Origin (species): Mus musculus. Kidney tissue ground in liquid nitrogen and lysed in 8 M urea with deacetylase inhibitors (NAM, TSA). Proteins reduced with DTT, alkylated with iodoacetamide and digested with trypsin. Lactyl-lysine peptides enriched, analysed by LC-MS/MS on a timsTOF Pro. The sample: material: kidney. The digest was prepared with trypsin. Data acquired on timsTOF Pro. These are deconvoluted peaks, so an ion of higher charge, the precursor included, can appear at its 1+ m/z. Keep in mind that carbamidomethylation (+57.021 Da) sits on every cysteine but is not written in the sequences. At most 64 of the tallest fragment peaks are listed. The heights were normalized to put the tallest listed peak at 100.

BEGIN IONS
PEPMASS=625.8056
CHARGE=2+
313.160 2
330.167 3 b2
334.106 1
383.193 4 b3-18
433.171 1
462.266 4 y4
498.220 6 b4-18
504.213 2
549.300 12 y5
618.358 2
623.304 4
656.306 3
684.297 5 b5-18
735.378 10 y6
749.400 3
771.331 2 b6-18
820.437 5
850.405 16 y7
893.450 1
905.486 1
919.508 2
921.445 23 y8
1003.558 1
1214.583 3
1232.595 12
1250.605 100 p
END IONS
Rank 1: EK[Lactyl]ADWSSLSR
Reliability: highly likely
Molecular formula: C53H83N15O20
Precursor error: +2.2 ppm
Intensity explained: 81%
Bond coverage: 5 of 9
Protein match: Cytochrome c oxidase subunit 4 isoform 1, mitochondrial (Cox4i1, P19783)
Protein positions: 66-75
Observed mass: 1249.597 Da